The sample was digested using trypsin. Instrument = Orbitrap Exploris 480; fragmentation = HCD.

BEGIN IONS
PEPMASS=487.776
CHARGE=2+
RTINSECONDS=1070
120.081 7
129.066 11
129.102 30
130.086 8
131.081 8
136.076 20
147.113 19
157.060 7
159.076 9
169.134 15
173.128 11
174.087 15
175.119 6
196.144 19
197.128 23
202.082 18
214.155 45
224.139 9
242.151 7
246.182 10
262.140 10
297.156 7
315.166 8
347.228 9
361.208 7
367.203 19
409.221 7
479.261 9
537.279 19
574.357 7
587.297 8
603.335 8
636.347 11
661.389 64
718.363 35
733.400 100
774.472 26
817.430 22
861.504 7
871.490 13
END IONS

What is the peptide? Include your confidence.
QIPVQYAR
Posterior probability: 99%

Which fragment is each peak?
175.119 -> y1 | 409.221 -> y3 | 537.279 -> y4 | 636.347 -> y5 | 733.400 -> y6 | 367.203 -> y6++ | 242.151 -> b2 | 224.139 -> b2-H2O | 214.155 -> a2 | 479.261 -> prec-NH3++ | 136.076 -> imm Y
Probable second peptide in the scan: GTVDEIVDK/2 at m/z 488.25, with 147.113 -> y1 | 159.076 -> b2 | 262.140 -> y2 | 361.208 -> y3 | 603.335 -> y5 | 718.363 -> y6 | 817.430 -> y7